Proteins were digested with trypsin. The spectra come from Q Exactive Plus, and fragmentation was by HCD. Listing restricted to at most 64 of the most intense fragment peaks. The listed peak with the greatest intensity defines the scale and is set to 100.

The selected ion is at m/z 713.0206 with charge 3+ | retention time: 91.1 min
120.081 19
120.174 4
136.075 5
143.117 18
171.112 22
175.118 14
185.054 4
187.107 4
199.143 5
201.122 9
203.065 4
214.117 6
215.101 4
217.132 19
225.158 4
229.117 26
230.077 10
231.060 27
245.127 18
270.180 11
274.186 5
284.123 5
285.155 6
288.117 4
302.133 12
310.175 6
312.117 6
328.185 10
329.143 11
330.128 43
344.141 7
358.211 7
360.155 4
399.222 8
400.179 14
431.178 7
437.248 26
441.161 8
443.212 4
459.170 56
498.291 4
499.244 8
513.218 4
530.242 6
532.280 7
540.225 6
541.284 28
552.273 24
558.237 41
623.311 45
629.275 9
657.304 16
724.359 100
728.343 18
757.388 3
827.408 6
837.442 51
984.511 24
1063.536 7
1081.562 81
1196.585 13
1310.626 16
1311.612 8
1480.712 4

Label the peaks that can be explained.
- 120.081: imm. F
- 136.075: imm. Y
- 143.117: internal VA-CO
- 171.112: internal VA
- 175.118: y1
- 187.107: internal DV-CO
- 199.143: internal VV
- 201.122: internal VE-CO
- 203.065: a2
- 214.117: internal VN
- 215.101: internal DV
- 217.132: internal PF-CO
- 229.117: internal VE
- 230.077: internal ND
- 231.060: b2
- 245.127: internal PF
- 270.180: internal VVA
- 274.186: y2
- 285.155: internal AVN
- 288.117: internal TAD
- 302.133: a3
- 310.175: internal VEV-H2O
- 312.117: b3-H2O
- 328.185: internal VEV
- 329.143: internal VND
- 330.128: b3
- 344.141: internal DVE
- 358.211: internal PFL
- 360.155: internal DPF
- 399.222: internal EVVA
- 400.179: internal AVND
- 431.178: a4
- 437.248: y3
- 441.161: b4-H2O
- 443.212: internal DVEV
- 459.170: b4
- 530.242: a5
- 532.280: y9-H2O^2
- 540.225: b5-H2O
- 541.284: y9^2
- 552.273: y4
- 558.237: b5
- 623.311: y5
- 657.304: b6
- 724.359: y6
- 728.343: b7
- 827.408: b8
- 837.442: y7
- 984.511: y8
- 1081.562: y9
- 1196.585: y10
- 1310.626: y11

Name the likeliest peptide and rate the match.
1) DDVEVVAVNDPFLTADYVR (99%)

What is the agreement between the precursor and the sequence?
That is an error of +1.1 ppm, since the calculated m/z is 713.0198.

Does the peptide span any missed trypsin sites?
Missed cleavages: none.